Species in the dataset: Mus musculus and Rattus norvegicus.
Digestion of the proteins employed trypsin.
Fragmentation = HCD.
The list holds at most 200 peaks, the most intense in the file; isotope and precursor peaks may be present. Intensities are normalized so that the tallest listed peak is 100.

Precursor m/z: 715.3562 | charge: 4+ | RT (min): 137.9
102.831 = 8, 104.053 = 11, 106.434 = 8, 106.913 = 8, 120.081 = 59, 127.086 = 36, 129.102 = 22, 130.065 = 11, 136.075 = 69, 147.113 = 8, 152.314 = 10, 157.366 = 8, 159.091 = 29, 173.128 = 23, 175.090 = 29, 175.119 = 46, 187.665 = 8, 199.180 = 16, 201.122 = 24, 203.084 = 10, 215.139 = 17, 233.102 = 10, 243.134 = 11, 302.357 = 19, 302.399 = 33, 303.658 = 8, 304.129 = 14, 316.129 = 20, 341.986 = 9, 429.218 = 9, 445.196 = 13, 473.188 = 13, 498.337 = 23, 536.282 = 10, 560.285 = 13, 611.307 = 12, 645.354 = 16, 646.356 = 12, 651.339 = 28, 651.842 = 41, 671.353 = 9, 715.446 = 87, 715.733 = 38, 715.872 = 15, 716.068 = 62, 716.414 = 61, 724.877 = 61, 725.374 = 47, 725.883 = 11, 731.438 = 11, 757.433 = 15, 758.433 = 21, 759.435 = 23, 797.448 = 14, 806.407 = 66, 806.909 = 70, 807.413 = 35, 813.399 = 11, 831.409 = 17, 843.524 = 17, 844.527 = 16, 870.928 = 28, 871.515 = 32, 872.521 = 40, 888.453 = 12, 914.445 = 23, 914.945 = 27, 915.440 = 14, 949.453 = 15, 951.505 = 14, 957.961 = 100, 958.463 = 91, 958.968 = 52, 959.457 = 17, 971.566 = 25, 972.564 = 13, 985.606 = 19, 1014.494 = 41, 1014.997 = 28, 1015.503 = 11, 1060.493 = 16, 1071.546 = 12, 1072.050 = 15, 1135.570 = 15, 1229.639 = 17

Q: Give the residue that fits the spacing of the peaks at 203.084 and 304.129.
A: The distance between the peaks is 101.045, which fits the residue mass of threonine (T), 101.048.

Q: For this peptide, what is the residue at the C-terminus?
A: The residue is arginine (R).

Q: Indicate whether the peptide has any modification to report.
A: No reportable modification.

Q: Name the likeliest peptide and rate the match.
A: AMTVWELISSEYFTEEQRQELLR [0.99]

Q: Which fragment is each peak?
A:
y15++	957.961
y15++ 13C	958.463
y12++ 13C	806.909
immonium Y	136.075
y12++	806.407
y11++	724.877
immonium F	120.081
y15++ 13C2	958.968
y11++ 13C	725.374
y1	175.119
y16++	1014.494
y10++ 13C	651.842
y12++ 13C2	807.413
a2	175.090
immonium W	159.091
y10++	651.339
y16++ 13C	1014.997
y13++	870.928
y14++ 13C	914.945
int. TV	201.122
y14++	914.445
int. TV-CO	173.128
int. WE	316.129
y15++ 13C3	959.457
int. EL-CO	215.139
b7	831.409
y18++	1135.570
y15-NH3++	949.453
b3	304.129
y14++ 13C2	915.440
y6-NH3	797.448
immonium M	104.053
int. EL	243.134
y16++ 13C2	1015.503
y11++ 13C2	725.883
b7-H2O	813.399
b2	203.084
int. WEL	429.218

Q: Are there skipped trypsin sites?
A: Missed cleavage count: 1; located after R18.

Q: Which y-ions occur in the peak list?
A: y1, y10, y11, y12, y13, y14, y15, y16 and y18.

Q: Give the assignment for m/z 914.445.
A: It is y14++ at m/z 914.445: the last 14 residues (SEYFTEEQRQELLR), charge 2+.